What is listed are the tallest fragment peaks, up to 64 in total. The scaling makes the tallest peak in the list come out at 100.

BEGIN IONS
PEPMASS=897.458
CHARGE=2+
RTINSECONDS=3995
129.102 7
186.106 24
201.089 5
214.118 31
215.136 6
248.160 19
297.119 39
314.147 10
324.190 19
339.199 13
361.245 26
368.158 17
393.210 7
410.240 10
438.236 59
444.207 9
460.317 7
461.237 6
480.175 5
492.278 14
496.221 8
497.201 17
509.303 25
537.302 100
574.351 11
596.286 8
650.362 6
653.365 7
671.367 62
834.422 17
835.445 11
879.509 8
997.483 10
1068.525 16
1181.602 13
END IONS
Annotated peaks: y1-H2O = 129.102, b3-NH3 = 297.119, b3 = 314.147, PLQ internal = 339.199, b4-NH3 = 368.158, y4-NH3 = 444.207, y4 = 461.237, b5-H2O = 496.221, b5-NH3 = 497.201, y6-H2O = 653.365, y6 = 671.367, y7 = 834.422, y8 = 997.483, y9 = 1068.525, y10 = 1181.602
Sequence: QGQAEVIAYYPLQGEK (90%)
Elemental formula: C81H124N20O26
Calculated mass: 1792.8996 Da
Intensity explained: 38%
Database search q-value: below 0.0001
Source protein: Peptidoglycan-N-acetylglucosamine deacetylase (pgdA, Q8DP63)
Species: Streptococcus pneumoniae
Measured neutral mass: 1792.901 Da

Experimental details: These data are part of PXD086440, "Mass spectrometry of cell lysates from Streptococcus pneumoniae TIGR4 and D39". Species listed for the study: Streptococcus pneumoniae TIGR4 and Streptococcus pneumoniae D39. The sample: strain: TIGR4; genotype: wild type; material: cell lysate; extract: size-exclusion fractions 4-5, >10 kDa, SDS-PAGE band. The proteins had been digested by trypsin. For these measurements the instrument was Q Exactive HF.